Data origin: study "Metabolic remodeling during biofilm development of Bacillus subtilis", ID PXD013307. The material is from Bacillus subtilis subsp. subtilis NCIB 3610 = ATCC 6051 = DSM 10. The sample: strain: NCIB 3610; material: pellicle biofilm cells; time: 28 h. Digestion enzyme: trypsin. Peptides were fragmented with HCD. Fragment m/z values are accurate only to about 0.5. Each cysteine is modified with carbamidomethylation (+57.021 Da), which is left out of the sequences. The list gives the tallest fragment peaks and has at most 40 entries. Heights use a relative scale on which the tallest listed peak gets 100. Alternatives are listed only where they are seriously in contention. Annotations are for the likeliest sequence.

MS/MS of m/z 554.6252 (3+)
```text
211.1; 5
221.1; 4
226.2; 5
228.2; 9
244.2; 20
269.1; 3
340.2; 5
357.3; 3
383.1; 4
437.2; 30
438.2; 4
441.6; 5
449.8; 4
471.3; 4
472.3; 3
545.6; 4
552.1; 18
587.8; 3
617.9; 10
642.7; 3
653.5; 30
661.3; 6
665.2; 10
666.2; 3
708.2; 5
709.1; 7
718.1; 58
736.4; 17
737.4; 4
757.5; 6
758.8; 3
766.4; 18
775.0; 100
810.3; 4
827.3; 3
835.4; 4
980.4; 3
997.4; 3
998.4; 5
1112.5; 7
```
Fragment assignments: b2-17 (211.1), b2 (228.2), b3 (357.3), y3 (437.2), y3 M+1 (438.2), y4 (552.1), y10(2+) (617.9), y11(2+) (653.5), y5 (665.2), y5 M+1 (666.2), y12(2+) (718.1), y6 (736.4), y6 M+1 (737.4), y13(2+) (775.0), b7-17 (810.3), b7 (827.3), y7 (835.4), b9 (997.4)
What it could be: {"INEANREVALDYVR": "99%"}
Modifications: none
Molecular formula: C71H116N22O24
Precursor mass error: +0.3 ppm
Bonds covered: 9 of 13
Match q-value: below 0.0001
From protein: Uncharacterized protein YukJ (yukJ, C0SPB1)
Measured neutral mass: 1660.854 Da
Residues the ladder does not order: N5-E7, Y12-R14